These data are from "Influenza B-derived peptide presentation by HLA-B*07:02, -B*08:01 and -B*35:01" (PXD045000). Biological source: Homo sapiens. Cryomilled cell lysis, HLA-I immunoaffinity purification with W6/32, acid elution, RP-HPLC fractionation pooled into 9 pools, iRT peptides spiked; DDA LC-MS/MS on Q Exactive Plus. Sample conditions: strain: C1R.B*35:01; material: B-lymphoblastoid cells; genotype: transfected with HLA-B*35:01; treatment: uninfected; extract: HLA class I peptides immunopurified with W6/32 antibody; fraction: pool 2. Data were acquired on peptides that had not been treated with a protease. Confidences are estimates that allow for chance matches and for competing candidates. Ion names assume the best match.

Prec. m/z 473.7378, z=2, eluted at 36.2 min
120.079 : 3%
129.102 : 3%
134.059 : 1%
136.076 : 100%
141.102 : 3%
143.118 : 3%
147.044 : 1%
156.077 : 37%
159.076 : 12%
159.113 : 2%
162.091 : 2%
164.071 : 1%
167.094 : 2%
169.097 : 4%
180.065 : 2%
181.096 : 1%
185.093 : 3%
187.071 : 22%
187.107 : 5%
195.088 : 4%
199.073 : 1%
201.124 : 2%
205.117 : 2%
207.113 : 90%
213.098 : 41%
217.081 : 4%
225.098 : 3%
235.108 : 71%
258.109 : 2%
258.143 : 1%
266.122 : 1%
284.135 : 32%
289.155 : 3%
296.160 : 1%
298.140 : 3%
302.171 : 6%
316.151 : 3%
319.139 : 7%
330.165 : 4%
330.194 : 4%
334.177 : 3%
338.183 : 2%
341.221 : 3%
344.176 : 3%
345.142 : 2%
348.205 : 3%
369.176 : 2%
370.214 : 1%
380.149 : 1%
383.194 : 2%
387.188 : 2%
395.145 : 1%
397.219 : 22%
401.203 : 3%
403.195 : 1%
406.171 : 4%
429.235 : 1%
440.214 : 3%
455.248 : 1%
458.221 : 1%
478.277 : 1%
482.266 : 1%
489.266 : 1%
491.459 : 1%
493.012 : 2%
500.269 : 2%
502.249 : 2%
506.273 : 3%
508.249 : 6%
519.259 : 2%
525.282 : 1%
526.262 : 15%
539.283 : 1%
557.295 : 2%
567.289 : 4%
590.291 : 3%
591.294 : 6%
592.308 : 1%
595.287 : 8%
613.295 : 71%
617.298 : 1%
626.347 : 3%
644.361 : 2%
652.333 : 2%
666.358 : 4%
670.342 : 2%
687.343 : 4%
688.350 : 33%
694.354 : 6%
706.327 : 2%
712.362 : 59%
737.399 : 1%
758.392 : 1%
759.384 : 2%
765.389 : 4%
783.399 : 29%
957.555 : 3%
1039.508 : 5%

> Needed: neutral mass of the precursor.
That works out to 945.461 Da: (m/z − 1.00728) × 2.

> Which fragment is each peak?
{"y1": 156.077, "y2": 213.098, "y3": 284.135, "y4": 397.219, "y5": 526.262, "y6": 613.295, "y7": 712.362, "y8": 783.399, "b2": 235.108, "b3": 334.177, "y2-H2O": 195.088, "y3-H2O": 266.122, "y5-H2O": 508.249, "y6-H2O": 595.287, "y7-H2O": 694.354, "y8-H2O": 765.389, "y8-H2O 2+": 383.194, "b4-H2O": 403.195, "a2": 207.113, "VS-CO internal": 159.113, "VS-H2O internal": 169.097, "VS internal": 187.107, "SE-H2O internal": 199.073, "SE internal": 217.081, "AVS internal": 258.143, "VSE-H2O internal": 298.140, "VSE internal": 316.151, "SEL internal": 330.165, "AVSE internal": 387.188, "SELA internal": 401.203, "VSEL internal": 429.235, "immonium Y": 136.076}

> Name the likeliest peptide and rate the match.
YAVSELAGH (firm, 99%)
Further peaks fit a co-eluting peptide: DAAPALSHY, 2+, precursor 472.73. Ions: b2 187.071, b3 258.109, y2 319.139, y3 406.171, y4 519.259, b6 539.283, y5 590.291, y6 687.343